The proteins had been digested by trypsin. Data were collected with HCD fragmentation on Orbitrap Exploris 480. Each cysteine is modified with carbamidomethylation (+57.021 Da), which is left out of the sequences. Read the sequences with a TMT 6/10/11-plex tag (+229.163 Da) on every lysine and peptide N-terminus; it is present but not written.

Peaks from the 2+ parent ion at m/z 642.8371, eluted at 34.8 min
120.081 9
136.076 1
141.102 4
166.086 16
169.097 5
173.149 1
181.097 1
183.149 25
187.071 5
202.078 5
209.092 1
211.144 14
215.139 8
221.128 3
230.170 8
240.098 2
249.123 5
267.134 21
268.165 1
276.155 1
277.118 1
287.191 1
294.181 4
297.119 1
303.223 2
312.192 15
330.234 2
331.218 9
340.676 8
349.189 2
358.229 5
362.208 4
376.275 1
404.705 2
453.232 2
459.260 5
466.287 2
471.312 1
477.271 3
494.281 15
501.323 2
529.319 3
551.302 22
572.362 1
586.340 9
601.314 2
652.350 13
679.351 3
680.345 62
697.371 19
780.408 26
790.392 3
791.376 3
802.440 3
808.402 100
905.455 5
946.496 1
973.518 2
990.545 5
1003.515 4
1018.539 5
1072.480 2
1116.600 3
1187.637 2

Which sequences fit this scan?
TYGEQPLTF (prob. 0.99)

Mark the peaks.
120.081 imm(F); 136.076 imm(Y); 166.086 y(1); 183.149 internal-PL-CO; 187.071 internal-GE; 211.144 internal-PL; 215.139 internal-LT; 230.170 cleaved tag; 249.123 y(2)-H2O; 267.134 y(2); 294.181 internal-PLT-H2O; 303.223 a(1); 312.192 internal-PLT; 331.218 b(1); 362.208 y(3)-H2O; 459.260 y(4)-H2O; 466.287 a(2); 477.271 y(4); 494.281 b(2); 551.302 b(3); 652.350 a(4); 680.345 b(4); 780.408 a(5); 790.392 b(5)-H2O; 791.376 b(5)-NH3; 808.402 b(5); 905.455 b(6); 990.545 a(7); 1018.539 b(7)